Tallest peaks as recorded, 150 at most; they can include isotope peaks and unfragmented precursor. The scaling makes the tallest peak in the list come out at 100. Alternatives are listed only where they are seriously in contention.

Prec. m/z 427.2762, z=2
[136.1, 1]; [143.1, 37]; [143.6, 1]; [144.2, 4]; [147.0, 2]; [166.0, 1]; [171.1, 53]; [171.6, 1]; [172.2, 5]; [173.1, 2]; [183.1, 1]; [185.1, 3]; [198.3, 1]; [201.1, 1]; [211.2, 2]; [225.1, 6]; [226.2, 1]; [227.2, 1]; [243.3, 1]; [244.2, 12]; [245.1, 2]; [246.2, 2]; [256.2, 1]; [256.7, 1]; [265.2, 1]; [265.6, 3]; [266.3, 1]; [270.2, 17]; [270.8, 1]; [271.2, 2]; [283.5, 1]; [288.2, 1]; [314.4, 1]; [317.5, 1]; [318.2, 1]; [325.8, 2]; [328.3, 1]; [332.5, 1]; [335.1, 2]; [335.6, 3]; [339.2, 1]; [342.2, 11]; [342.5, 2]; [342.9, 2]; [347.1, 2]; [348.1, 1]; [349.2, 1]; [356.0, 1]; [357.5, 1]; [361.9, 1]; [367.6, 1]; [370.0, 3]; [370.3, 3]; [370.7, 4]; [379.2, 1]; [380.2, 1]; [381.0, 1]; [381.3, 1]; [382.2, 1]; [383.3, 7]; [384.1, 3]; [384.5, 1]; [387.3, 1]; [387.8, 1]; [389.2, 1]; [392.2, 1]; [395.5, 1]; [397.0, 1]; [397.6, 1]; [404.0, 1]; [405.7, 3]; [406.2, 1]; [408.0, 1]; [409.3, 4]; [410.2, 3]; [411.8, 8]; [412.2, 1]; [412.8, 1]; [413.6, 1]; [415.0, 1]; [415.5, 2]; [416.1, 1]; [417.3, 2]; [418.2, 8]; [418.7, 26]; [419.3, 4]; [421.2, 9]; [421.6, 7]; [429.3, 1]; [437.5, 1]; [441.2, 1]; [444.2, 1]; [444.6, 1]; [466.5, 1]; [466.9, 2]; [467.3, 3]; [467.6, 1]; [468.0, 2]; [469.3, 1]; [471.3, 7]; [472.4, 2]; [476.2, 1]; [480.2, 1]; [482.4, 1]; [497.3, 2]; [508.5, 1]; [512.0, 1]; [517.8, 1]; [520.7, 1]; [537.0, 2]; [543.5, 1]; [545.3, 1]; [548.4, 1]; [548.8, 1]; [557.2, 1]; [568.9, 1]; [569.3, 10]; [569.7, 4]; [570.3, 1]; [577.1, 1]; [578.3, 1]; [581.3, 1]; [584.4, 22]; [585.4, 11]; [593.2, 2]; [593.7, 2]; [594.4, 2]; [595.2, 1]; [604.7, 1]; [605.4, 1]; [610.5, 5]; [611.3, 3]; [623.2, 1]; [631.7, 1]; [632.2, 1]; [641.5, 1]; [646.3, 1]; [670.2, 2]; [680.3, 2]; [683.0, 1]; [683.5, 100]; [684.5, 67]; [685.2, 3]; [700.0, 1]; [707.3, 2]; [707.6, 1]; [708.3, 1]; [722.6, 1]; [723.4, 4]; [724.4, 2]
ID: AVVINLPK
Confidence in the match: 99%
Calculated mass: 852.5433 Da
Cleavages seen: 5 of 7
Protein match: Glycosyl transferase family 25 domain-containing protein (AB1Y20_003126, A0AB34JAI3)
Protein positions: 26-33
Observed mass: 852.538 Da
Order not fixed by the main ion series: A1-V2, N5-L6
Peaks accounted for:
147.0,y1
244.2,y2
471.3,y4
584.4,y5
683.5,y6
342.2,y6(2+)
171.1,b2
270.2,b3
383.3,b4
610.5,b6
143.1,a2
418.2,precursor-H2O(2+)
472.4,y4 M+1
585.4,y5 M+1

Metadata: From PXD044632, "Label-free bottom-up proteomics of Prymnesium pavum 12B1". The specimen is from Prymnesium parvum. Recorded for this sample: strain: 12B1; material: lyophilized cell pellet; extract: tryptic peptides (urea/SDS lysate). enzyme=trypsin. Spectra from Orbitrap Fusion, fragmentation method CID. Fragment tolerance: 0.5 m/z.